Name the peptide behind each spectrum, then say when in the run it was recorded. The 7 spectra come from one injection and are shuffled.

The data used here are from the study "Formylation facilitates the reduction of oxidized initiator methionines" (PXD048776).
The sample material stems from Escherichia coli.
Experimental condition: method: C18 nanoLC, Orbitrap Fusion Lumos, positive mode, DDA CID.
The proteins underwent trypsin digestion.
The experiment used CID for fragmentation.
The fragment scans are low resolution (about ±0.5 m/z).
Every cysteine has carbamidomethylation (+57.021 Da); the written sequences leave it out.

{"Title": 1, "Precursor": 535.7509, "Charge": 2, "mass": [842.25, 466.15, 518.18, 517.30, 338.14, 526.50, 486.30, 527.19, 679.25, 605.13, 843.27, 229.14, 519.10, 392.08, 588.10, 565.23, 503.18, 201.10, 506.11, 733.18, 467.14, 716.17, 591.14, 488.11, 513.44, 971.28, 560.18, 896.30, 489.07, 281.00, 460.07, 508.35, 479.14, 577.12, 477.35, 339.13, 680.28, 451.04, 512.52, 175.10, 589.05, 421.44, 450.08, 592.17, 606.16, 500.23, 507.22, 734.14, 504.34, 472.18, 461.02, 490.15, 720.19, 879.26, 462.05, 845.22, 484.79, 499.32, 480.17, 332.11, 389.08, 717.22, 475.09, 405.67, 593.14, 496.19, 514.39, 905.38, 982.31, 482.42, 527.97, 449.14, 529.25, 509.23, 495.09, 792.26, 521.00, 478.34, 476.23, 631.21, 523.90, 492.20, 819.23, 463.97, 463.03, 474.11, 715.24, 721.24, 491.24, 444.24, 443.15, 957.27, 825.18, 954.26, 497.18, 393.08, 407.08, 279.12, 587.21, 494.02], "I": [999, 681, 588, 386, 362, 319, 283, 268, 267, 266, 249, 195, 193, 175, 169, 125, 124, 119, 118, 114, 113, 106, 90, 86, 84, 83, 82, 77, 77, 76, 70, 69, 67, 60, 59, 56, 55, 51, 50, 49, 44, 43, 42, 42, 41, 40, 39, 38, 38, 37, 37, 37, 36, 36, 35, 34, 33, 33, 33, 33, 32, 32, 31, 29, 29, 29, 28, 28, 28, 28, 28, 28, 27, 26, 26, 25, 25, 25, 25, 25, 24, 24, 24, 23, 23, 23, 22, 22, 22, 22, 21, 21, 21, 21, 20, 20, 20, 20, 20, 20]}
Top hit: VEM[Dioxidation]NVQYR
Confidence: 0.90
Peak labels:
m/z 842.25: y_6
m/z 466.15: y_3
m/z 338.14: y_2
m/z 526.50: parent-H2O(2+)
m/z 486.30: y_7(2+)
m/z 679.25: y_5
m/z 605.13: b_5
m/z 843.27: y_6 13C
m/z 229.14: b_2
m/z 392.08: b_3
m/z 588.10: b_5-NH3
m/z 565.23: y_4
m/z 201.10: a_2
m/z 506.11: b_4
m/z 733.18: b_6
m/z 467.14: y_3 13C
m/z 716.17: b_6-NH3
m/z 488.11: b_4-H2O
m/z 971.28: y_7
m/z 896.30: b_7
m/z 680.28: y_5 13C
m/z 175.10: y_1
m/z 589.05: b_5-NH3 13C
m/z 606.16: b_5 13C
m/z 507.22: b_4 13C
m/z 734.14: b_6 13C
m/z 879.26: b_7-NH3
m/z 717.22: b_6-NH3 13C
m/z 449.14: y_3-NH3
m/z 715.24: b_6-H2O
m/z 393.08: b_3 13C
m/z 587.21: b_5-H2O
Eluted at 27.8 min

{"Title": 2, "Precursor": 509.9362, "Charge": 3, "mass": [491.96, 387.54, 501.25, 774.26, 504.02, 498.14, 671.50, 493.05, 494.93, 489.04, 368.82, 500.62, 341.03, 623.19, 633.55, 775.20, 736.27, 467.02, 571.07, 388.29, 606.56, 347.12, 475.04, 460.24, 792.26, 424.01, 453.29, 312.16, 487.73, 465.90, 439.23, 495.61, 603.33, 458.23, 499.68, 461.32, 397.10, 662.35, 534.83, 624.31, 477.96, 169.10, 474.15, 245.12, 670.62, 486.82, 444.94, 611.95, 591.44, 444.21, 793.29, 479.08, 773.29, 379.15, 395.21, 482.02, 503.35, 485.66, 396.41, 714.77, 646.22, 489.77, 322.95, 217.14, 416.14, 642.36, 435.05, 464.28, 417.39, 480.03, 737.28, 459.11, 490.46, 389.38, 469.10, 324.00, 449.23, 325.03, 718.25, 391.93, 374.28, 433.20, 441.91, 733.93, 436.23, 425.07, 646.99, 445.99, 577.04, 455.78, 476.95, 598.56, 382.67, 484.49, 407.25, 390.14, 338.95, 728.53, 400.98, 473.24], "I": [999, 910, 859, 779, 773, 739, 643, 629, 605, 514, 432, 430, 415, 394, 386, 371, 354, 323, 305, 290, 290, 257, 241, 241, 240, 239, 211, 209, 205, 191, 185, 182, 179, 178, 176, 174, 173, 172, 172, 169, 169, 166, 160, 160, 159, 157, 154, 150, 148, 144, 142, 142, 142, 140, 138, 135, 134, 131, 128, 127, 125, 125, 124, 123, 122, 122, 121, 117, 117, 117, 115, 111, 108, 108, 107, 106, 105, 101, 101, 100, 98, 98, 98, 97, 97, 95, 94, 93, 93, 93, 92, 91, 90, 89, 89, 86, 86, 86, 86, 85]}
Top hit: QTHQTPVIM[Dioxidation]LTAR
Confidence: 0.85
Close rivals: none of these (0.15)
Peak labels:
m/z 504.02: parent-H2O(3+)
m/z 368.82: y_6(2+)
m/z 623.19: y_5
m/z 736.27: y_6
m/z 347.12: y_3
m/z 460.24: y_4
m/z 792.26: b_7
m/z 453.29: b_8(2+)
m/z 534.83: b_9(2+)
m/z 624.31: y_5 13C
m/z 591.44: b_10(2+)
m/z 793.29: b_7 13C
m/z 737.28: y_6 13C
Eluted at 46.6 min

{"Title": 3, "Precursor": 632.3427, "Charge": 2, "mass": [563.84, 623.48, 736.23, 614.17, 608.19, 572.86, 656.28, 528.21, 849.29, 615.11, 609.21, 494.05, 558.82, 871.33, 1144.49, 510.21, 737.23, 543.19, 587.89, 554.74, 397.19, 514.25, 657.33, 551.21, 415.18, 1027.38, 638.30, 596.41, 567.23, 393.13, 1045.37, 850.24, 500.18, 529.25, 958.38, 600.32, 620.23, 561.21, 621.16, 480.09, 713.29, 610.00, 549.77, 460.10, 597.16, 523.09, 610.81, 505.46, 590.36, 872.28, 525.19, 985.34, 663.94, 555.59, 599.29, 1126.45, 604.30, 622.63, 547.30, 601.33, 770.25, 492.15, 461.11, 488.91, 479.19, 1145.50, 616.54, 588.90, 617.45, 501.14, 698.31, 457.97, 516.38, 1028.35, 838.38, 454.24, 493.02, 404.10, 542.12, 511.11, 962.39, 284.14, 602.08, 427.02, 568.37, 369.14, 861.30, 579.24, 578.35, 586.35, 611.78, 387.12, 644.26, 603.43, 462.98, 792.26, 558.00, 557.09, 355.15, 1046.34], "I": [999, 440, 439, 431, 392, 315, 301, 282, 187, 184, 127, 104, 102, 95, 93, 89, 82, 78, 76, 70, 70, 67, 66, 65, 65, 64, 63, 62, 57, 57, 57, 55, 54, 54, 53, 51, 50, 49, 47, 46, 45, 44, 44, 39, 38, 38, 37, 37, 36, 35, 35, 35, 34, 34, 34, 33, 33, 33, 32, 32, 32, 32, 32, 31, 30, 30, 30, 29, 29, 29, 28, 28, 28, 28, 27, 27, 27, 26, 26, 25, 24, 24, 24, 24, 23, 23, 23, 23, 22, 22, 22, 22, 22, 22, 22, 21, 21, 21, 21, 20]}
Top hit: VTTIIQGGTSSVT
Confidence: 0.99
Peak labels:
m/z 623.48: parent-H2O(2+)
m/z 736.23: y_8
m/z 608.19: y_7
m/z 656.28: b_6
m/z 528.21: b_5
m/z 849.29: y_9
m/z 609.21: y_7 13C
m/z 494.05: y_5
m/z 871.33: b_9
m/z 1144.49: b_12
m/z 510.21: b_5-H2O
m/z 737.23: y_8 13C
m/z 397.19: b_4-H2O
m/z 657.33: b_6 13C
m/z 551.21: y_6
m/z 415.18: b_4
m/z 1027.38: b_11-H2O
m/z 638.30: b_6-H2O
m/z 393.13: y_4
m/z 850.24: y_9 13C
m/z 529.25: b_5 13C
m/z 958.38: b_10
m/z 713.29: b_7
m/z 872.28: b_9 13C
m/z 1126.45: b_12-H2O
m/z 770.25: b_8
m/z 1145.50: b_12 13C
m/z 511.11: b_5-H2O 13C
m/z 962.39: y_10
m/z 284.14: b_3-H2O
m/z 387.12: a_4
Eluted at 52.5 min

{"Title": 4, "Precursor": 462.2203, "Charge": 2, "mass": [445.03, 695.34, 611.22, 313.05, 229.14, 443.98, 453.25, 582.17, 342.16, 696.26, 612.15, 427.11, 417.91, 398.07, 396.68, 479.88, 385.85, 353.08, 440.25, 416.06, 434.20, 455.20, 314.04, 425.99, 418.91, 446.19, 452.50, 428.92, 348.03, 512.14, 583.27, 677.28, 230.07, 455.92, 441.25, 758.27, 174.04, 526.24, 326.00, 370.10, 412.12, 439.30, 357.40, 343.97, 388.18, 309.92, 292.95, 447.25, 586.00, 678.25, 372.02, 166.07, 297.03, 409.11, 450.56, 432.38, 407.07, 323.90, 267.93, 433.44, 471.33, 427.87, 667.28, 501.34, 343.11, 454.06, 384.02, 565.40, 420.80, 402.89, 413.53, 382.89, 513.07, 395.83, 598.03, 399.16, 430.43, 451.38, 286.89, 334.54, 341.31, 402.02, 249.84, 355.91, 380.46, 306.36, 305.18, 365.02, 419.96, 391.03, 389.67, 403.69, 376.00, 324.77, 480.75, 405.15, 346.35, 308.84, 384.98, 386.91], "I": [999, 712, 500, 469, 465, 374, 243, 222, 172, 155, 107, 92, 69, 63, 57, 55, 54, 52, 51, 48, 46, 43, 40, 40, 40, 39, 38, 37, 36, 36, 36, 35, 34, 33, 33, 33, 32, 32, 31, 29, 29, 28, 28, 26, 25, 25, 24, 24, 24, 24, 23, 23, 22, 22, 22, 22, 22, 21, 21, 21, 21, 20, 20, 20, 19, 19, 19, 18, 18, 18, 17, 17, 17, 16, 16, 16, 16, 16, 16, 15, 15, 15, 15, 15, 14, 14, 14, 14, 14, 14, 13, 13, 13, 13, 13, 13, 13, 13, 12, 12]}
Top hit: LDPWVFM[Oxidation]
Confidence: 0.90
Peak labels:
m/z 695.34: y_5
m/z 611.22: b_5
m/z 313.05: y_2
m/z 229.14: b_2
m/z 453.25: parent-H2O(2+)
m/z 696.26: y_5 13C
m/z 612.15: b_5 13C
m/z 512.14: b_4
m/z 758.27: b_6
m/z 326.00: b_3
m/z 412.12: y_3
m/z 166.07: y_1
m/z 513.07: b_4 13C
Eluted at 96.1 min

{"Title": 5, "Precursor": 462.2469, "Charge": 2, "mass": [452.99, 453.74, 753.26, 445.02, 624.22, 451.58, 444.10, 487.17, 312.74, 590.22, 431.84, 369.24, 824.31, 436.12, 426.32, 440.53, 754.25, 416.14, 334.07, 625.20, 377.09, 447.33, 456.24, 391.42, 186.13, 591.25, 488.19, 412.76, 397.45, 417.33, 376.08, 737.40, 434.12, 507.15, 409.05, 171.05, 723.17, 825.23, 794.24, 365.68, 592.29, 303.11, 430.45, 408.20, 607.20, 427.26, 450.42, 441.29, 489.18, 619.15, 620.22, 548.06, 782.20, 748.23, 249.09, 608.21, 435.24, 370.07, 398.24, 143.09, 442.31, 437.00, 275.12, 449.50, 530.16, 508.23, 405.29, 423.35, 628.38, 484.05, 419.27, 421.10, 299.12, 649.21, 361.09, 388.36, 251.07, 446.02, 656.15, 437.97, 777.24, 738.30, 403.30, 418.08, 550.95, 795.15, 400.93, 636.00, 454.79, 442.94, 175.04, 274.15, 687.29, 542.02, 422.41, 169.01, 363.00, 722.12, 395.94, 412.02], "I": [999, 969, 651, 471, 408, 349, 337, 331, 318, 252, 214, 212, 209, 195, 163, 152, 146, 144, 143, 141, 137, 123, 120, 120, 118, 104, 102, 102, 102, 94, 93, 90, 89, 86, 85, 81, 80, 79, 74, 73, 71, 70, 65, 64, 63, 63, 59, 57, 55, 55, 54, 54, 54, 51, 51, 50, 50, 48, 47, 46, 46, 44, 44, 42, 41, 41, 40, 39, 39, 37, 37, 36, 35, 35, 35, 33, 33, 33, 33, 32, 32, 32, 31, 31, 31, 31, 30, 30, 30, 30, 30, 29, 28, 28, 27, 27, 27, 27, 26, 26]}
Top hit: VAM[Dioxidation]TLTGAK
Confidence: 0.90
Peak labels:
m/z 452.99: parent-H2O(2+)
m/z 753.26: y_7
m/z 590.22: y_6
m/z 824.31: y_8
m/z 754.25: y_7 13C
m/z 334.07: b_3
m/z 377.09: y_7(2+)
m/z 591.25: y_6 13C
m/z 412.76: y_8(2+)
m/z 376.08: y_4
m/z 171.05: b_2
m/z 825.23: y_8 13C
m/z 143.09: a_2
m/z 275.12: y_3
m/z 530.16: b_5-H2O
m/z 649.21: b_6
m/z 777.24: b_8
Eluted at 27.3 min

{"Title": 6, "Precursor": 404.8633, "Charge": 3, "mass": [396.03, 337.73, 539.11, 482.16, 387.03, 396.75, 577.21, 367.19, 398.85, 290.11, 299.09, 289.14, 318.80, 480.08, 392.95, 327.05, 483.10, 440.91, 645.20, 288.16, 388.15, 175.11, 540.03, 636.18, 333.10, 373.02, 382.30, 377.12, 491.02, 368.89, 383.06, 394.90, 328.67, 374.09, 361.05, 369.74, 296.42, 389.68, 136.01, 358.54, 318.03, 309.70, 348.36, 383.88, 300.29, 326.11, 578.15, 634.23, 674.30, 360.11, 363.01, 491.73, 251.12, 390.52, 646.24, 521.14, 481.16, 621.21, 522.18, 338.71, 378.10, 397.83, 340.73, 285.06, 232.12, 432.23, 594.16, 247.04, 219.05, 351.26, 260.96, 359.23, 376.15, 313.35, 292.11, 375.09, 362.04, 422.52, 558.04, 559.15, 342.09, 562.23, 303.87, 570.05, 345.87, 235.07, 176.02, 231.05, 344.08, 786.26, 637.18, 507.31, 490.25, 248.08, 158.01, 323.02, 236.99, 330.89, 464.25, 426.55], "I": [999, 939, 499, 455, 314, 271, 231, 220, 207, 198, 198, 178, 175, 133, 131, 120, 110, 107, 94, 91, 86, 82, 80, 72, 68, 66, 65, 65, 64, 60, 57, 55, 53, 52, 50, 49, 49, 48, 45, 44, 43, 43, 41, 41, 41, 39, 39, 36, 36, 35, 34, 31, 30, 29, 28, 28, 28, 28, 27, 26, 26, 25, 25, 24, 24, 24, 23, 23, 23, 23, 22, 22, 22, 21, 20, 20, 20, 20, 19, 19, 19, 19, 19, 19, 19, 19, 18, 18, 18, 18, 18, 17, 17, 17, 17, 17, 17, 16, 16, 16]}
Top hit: NHGTEPPFTGR
Confidence: 0.99
Peak labels:
m/z 337.73: y_6(2+)
m/z 539.11: b_5
m/z 482.16: b_9-H2O(2+)
m/z 577.21: y_5
m/z 367.19: b_7(2+)
m/z 398.85: parent-H2O(3+)
m/z 289.14: y_5(2+)
m/z 318.80: b_6(2+)
m/z 480.08: y_4
m/z 440.91: b_8(2+)
m/z 175.11: y_1
m/z 540.03: b_5 13C
m/z 636.18: b_6
m/z 333.10: y_3
m/z 578.15: y_5 13C
m/z 674.30: y_6
m/z 232.12: y_2
m/z 637.18: b_6 13C
Eluted at 28.2 min

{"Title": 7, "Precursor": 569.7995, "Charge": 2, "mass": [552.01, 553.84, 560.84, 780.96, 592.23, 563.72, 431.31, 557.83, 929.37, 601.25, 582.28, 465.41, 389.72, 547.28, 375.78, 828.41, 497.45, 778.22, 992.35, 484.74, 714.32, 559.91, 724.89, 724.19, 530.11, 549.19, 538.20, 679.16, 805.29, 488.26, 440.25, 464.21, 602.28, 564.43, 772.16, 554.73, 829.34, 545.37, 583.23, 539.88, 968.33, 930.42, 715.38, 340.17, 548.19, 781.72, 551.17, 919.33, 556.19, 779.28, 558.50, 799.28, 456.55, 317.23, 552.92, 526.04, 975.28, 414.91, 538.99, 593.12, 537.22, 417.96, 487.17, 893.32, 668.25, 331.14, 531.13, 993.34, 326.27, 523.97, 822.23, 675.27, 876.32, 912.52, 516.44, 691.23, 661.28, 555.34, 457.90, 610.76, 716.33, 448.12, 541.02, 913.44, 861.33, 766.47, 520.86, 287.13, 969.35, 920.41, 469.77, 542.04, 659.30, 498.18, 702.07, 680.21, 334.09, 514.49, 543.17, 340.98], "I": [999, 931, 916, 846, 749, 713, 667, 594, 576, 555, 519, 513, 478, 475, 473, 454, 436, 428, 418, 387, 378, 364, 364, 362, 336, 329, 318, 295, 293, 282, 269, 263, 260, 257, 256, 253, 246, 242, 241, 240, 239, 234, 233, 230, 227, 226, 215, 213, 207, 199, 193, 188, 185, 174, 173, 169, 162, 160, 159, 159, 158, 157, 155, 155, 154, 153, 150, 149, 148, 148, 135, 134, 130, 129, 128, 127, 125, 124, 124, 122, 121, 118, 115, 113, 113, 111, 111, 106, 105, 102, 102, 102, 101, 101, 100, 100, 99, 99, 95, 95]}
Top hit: GLM[Dioxidation]NVQFAVK
Confidence: 0.90
Peak labels:
m/z 560.84: parent-H2O(2+)
m/z 592.23: y_5
m/z 547.28: b_5
m/z 992.35: b_9
m/z 484.74: y_8(2+)
m/z 805.29: y_7 or b_7-NH3
m/z 464.21: y_4
m/z 968.33: y_8
m/z 548.19: b_5 13C
m/z 317.23: y_3
m/z 593.12: y_5 13C
m/z 893.32: b_8
m/z 993.34: b_9 13C
m/z 822.23: b_7
m/z 675.27: b_6
m/z 876.32: b_8-NH3
m/z 691.23: y_6
m/z 448.12: b_4
m/z 969.35: y_8 13C
m/z 334.09: b_3
Eluted at 59.6 min